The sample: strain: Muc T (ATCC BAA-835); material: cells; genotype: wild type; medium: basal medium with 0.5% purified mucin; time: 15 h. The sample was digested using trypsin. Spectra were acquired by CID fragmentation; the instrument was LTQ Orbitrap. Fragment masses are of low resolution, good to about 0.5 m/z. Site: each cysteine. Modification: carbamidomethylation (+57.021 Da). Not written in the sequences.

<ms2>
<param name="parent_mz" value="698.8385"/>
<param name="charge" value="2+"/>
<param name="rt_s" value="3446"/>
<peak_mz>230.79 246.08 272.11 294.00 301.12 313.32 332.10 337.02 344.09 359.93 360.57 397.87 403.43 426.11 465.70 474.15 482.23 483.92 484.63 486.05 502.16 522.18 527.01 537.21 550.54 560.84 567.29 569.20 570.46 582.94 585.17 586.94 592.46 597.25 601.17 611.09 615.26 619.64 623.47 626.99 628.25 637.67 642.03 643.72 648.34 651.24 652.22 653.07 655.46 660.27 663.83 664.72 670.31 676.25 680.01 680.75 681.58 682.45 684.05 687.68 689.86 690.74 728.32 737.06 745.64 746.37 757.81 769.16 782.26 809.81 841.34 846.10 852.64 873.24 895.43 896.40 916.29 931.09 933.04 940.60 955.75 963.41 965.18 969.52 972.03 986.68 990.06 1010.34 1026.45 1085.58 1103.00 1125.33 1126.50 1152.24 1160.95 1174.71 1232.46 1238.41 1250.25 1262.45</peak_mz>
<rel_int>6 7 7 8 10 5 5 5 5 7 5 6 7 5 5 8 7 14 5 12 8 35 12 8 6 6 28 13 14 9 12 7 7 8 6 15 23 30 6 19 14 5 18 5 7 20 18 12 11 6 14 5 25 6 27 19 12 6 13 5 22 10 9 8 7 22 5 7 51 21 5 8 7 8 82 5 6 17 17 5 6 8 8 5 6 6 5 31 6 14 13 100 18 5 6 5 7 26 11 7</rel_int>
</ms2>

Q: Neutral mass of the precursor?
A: Neutral mass = 2 × (m/z − 1.00728) = 1395.662 Da.

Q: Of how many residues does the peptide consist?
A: Residue count: 12.

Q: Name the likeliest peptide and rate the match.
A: TGIDDLMEDLFK, firm

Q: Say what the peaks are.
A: {"294.00": "y2", "522.18": "y4", "651.24": "y5", "782.26": "y6", "895.43": "y7", "1010.34": "y8", "1125.33": "y9", "1238.41": "y10", "619.64": "y10^2", "272.11": "b3", "502.16": "b5", "615.26": "b6", "746.37": "b7", "483.92": "b5-18", "597.25": "b6-18", "728.32": "b7-18", "1232.46": "b11-18", "474.15": "a5", "689.86": "precursor-18^2", "896.40": "y7 M+1", "1126.50": "y9 M+1"}

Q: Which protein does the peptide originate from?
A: Aminotransferase class I and II (Amuc_1487, B2UL36), residues 15 to 26.

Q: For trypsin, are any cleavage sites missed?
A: No, none.